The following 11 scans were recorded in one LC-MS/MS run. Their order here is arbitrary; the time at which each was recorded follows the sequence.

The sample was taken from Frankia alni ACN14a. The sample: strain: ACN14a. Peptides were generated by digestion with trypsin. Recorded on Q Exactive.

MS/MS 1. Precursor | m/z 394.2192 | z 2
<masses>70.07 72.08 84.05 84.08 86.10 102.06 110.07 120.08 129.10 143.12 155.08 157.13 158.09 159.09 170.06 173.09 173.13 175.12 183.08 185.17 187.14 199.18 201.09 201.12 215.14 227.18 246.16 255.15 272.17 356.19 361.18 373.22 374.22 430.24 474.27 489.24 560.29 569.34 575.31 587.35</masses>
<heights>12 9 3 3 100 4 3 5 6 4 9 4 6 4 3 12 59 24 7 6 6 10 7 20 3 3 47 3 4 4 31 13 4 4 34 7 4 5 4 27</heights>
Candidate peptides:
1) EALLDAR (good, 90%)
2) EALIDAR (speculative, 5%)
I/L variants: identical fragment masses.
Fragment annotation for the first candidate:
* 84.05 = imm(E-H2O)
* 86.10 = imm(L/I)
* 102.06 = a1
* 158.09 = y1-NH3
* 173.09 = a2
* 175.12 = y1
* 183.08 = b2-H2O
* 199.18 = internal-LL-CO
* 201.09 = b2
* 227.18 = internal-LL
* 246.16 = y2
* 361.18 = y3
* 474.27 = y4
* 569.34 = y5-H2O
* 587.35 = y5
Elution time: 27.7 minutes

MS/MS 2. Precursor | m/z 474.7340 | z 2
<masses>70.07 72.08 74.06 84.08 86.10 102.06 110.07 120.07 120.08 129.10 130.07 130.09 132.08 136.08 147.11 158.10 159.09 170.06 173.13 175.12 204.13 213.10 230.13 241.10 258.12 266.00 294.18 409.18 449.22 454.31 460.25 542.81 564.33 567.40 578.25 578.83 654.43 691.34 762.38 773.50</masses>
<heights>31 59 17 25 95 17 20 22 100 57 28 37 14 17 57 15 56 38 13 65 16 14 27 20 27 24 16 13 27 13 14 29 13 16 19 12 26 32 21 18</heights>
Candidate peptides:
1) WAIEGGMGK (firm, 99%)
Fragment annotation:
* 84.08 = imm(K-NH3)
* 86.10 = imm(L/I)
* 102.06 = imm(E)
* 129.10 = y1-H2O
* 130.09 = y1-NH3
* 147.11 = y1
* 159.09 = imm(W)
* 204.13 = y2
* 230.13 = a2
* 258.12 = b2
* 449.22 = y5
* 691.34 = y7
* 762.38 = y8
Elution time: 37.1 minutes

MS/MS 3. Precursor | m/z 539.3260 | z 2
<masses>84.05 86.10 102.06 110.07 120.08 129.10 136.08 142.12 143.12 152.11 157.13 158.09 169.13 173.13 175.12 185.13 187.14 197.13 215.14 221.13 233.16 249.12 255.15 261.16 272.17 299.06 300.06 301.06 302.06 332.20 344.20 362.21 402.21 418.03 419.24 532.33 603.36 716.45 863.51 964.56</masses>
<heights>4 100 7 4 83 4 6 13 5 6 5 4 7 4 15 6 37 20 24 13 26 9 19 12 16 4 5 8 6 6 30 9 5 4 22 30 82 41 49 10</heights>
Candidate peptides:
1) LTFLALFPR (firm, 99%)
Fragment annotation:
* 86.10 = imm(L/I)
* 120.08 = imm(F)
* 157.13 = internal-LA-CO
* 158.09 = y1-NH3
* 175.12 = y1
* 185.13 = internal-LA
* 187.14 = a2
* 197.13 = b2-H2O
* 215.14 = b2
* 221.13 = internal-TF-CO
* 233.16 = internal-FL-CO
* 249.12 = internal-TF
* 255.15 = y2-NH3
* 261.16 = internal-FL
* 272.17 = y2
* 332.20 = internal-FLA
* 344.20 = b3-H2O
* 362.21 = b3
* 402.21 = y3-NH3
* 419.24 = y3
* 532.33 = y4
* 603.36 = y5
* 716.45 = y6
* 863.51 = y7
* 964.56 = y8
Elution time: 58.9 minutes

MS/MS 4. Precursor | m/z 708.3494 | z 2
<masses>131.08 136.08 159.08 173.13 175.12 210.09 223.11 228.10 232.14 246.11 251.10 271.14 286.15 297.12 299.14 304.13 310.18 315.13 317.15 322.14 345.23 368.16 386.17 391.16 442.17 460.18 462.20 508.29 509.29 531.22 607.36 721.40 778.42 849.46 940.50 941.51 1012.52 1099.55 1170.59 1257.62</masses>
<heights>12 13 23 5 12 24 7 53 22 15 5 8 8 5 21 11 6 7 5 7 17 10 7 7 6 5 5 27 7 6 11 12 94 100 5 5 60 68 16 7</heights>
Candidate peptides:
1) ASSASYAGNVYLGR (firm, 99%)
Fragment annotation:
* 131.08 = a2
* 136.08 = imm(Y)
* 159.08 = b2
* 175.12 = y1
* 223.11 = internal-SY-CO
* 228.10 = b3-H2O
* 232.14 = y2
* 246.11 = b3
* 251.10 = internal-SY
* 271.14 = internal-GNV
* 299.14 = b4-H2O
* 304.13 = internal-ASY-H2O
* 317.15 = b4
* 322.14 = internal-ASY
* 345.23 = y3
* 386.17 = b5-H2O
* 508.29 = y4
* 607.36 = y5
* 721.40 = y6
* 778.42 = y7
* 849.46 = y8
* 1012.52 = y9
* 1099.55 = y10
* 1170.59 = y11
* 1257.62 = y12
Elution time: 34.5 minutes

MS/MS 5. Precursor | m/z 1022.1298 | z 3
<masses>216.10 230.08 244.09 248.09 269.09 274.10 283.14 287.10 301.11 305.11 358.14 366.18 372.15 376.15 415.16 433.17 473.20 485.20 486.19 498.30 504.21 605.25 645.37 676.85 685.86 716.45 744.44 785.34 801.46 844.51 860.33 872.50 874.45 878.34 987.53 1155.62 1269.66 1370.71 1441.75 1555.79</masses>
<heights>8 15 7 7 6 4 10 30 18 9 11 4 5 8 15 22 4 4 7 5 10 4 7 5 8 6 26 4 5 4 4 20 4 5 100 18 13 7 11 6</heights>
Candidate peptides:
1) ILRDFVGADPANTANTDNTAETGDTAGAGDGG (firm, 99%)
Fragment annotation:
* 216.10 = internal-NT
* 230.08 = y3-H2O
* 244.09 = internal-GAD
* 248.09 = y3
* 274.10 = internal-TGD
* 283.14 = internal-PAN
* 287.10 = y4-H2O
* 301.11 = internal-GAGD
* 305.11 = y4
* 358.14 = y5-H2O
* 376.15 = y5
* 415.16 = y6-H2O
* 433.17 = y6
* 486.19 = y7-H2O
* 498.30 = b4
* 504.21 = y7
* 605.25 = y8
* 645.37 = b5
* 676.85 = b13-H2O 2+
* 685.86 = b13 2+
* 716.45 = a6
* 744.44 = b6
* 801.46 = b7
* 844.51 = a8
* 860.33 = y11-H2O
* 872.50 = b8
* 878.34 = y11
* 987.53 = b9
* 1155.62 = b11
* 1269.66 = b12
* 1370.71 = b13
* 1441.75 = b14
* 1555.79 = b15
Elution time: 43.9 minutes

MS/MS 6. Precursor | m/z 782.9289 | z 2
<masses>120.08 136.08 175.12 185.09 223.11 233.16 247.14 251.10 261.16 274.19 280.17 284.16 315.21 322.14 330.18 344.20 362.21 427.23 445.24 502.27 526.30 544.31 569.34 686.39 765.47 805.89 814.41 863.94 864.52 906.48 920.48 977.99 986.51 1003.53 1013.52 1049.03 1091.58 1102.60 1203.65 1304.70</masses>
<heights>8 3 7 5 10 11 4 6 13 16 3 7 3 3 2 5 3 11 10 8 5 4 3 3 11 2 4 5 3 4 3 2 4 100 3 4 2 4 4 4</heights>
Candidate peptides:
1) FLTTVPGYANNLVR (firm, 99%)
Fragment annotation:
* 120.08 = imm(F)
* 136.08 = imm(Y)
* 175.12 = y1
* 233.16 = a2
* 261.16 = b2
* 274.19 = y2
* 344.20 = b3-H2O
* 362.21 = b3
* 445.24 = b4-H2O
* 502.27 = y9 2+
* 544.31 = b5-H2O
* 906.48 = y8
* 986.51 = y9-NH3
* 1003.53 = y9
* 1102.60 = y10
* 1203.65 = y11
* 1304.70 = y12
Elution time: 51.7 minutes

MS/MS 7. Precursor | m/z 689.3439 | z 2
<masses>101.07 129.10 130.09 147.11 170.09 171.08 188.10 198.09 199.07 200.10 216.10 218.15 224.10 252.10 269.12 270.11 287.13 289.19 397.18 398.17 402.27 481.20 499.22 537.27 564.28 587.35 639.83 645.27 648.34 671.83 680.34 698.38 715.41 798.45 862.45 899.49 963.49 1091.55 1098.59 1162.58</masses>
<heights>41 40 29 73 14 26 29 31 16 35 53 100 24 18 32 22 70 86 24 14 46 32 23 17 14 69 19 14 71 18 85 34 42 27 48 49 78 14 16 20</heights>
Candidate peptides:
1) QSAQTM(+15.99)QGQLAAK (firm, 99%)
Fragment annotation:
* 101.07 = a1
* 129.10 = y1-H2O
* 130.09 = y1-NH3
* 147.11 = y1
* 188.10 = a2
* 198.09 = b2-H2O
* 199.07 = b2-NH3
* 200.10 = internal-AQ
* 216.10 = b2
* 218.15 = y2
* 269.12 = b3-H2O
* 270.11 = b3-NH3
* 287.13 = b3
* 289.19 = y3
* 397.18 = b4-H2O
* 398.17 = b4-NH3
* 402.27 = y4
* 499.22 = b5-NH3
* 537.27 = y10-H2O 2+
* 587.35 = y6
* 645.27 = b6-H2O
* 680.34 = precursor-H2O 2+
* 698.38 = y7-NH3
* 715.41 = y7
* 798.45 = y8-CH4SO
* 862.45 = y8
* 899.49 = y9-CH4SO
* 963.49 = y9
* 1091.55 = y10
* 1098.59 = y11-CH4SO
* 1162.58 = y11
Elution time: 12.9 minutes

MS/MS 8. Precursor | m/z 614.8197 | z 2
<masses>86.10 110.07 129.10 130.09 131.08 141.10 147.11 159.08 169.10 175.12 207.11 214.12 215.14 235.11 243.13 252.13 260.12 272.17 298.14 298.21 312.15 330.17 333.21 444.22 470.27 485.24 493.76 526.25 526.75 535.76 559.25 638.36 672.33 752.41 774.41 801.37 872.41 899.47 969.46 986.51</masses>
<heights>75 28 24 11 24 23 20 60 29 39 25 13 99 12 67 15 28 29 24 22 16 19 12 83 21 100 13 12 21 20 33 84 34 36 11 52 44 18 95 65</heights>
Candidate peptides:
1) LESFNPAHSVK (firm, 99%)
Fragment annotation:
* 86.10 = imm(L/I)
* 110.07 = imm(H)
* 129.10 = y1-H2O
* 130.09 = y1-NH3
* 141.10 = internal-PA-CO
* 147.11 = y1
* 169.10 = internal-PA
* 207.11 = internal-SF-CO
* 215.14 = a2
* 235.11 = internal-SF
* 243.13 = b2
* 312.15 = b3-H2O
* 330.17 = b3
* 333.21 = y3
* 470.27 = y4
* 493.76 = y9 2+
* 638.36 = y6
* 752.41 = y7
* 899.47 = y8
* 986.51 = y9
Looks chimeric with: SATPAELDGPDR (2+), giving b2 159.08, y1 175.12, b3 260.12, y4 444.22, y5 559.25, y6 672.33, y7 801.37, y8 872.41, y9 969.46
Elution time: 24.8 minutes

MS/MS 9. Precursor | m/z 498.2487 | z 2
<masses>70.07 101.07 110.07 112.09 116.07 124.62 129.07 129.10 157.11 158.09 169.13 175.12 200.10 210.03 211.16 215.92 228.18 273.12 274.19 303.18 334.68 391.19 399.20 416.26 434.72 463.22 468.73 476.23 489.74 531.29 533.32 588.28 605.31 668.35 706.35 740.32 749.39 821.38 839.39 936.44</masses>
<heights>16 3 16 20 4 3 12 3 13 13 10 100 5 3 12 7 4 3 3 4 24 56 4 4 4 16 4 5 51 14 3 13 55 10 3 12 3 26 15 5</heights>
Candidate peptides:
1) RVYADTDR (firm, 99%)
Fragment annotation:
* 112.09 = imm(R-NH3)
* 157.11 = y1-H2O
* 158.09 = y1-NH3
* 175.12 = y1
* 228.18 = a2
* 273.12 = y2-NH3
* 391.19 = y3
* 489.74 = precursor-NH3 2+
* 588.28 = b5-NH3
* 605.31 = b5
* 706.35 = b6
* 740.32 = y6
* 821.38 = b7
* 839.39 = y7
Looks chimeric with: AGAEHDLQR (2+), giving b2 129.07, b3 200.10, y2 303.18, y3 416.26, y4 531.29, y5 668.35
Elution time: 8.5 minutes

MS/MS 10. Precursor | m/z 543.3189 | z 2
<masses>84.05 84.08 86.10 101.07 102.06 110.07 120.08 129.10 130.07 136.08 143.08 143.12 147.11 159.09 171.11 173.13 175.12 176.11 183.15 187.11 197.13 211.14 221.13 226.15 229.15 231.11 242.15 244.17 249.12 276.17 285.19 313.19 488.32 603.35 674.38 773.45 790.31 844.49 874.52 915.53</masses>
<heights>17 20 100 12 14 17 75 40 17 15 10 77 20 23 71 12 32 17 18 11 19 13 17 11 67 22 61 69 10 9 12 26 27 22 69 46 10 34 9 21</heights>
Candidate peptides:
1) GLAAVADLVTR (firm, 99%)
Fragment annotation:
* 86.10 = imm(L/I)
* 143.08 = internal-AA
* 143.12 = a2
* 171.11 = b2
* 175.12 = y1
* 242.15 = b3
* 276.17 = y2
* 285.19 = a4
* 313.19 = b4
* 488.32 = y4
* 603.35 = y5
* 674.38 = y6
* 773.45 = y7
* 844.49 = y8
* 915.53 = y9
Elution time: 50.8 minutes

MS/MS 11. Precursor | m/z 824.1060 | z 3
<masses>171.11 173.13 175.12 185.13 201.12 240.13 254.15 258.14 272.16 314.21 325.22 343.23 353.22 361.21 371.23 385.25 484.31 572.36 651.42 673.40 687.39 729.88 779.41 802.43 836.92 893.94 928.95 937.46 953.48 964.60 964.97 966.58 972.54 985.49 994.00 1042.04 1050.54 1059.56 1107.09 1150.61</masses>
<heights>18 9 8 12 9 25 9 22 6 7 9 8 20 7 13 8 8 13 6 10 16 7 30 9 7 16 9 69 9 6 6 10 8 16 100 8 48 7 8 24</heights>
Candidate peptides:
1) VASLIISNDVLNNFPADDLQRR (firm, 99%)
Fragment annotation:
* 171.11 = b2
* 173.13 = internal-SL-CO
* 175.12 = y1
* 201.12 = internal-SL
* 240.13 = b3-H2O
* 254.15 = internal-ASL-H2O
* 258.14 = b3
* 272.16 = internal-ASL
* 314.21 = internal-SLI
* 343.23 = a4
* 353.22 = b4-H2O
* 371.23 = b4
* 484.31 = b5
* 572.36 = y4
* 687.39 = y5
* 729.88 = y12 2+
* 779.41 = y13 2+
* 836.92 = y14 2+
* 893.94 = y15 2+
* 928.95 = y16-NH3 2+
* 937.46 = y16 2+
* 953.48 = y8-NH3
* 985.49 = y17-NH3 2+
* 994.00 = y17 2+
* 1042.04 = y18-NH3 2+
* 1050.54 = y18 2+
* 1107.09 = y19 2+
* 1150.61 = y20 2+
Looks chimeric with: LALEAPIKQIAFNSGLEGGVVVDK (3+), giving b2 185.13, y3 361.21, y8 802.43, y10 972.54, y11 1059.56
Elution time: 55.0 minutes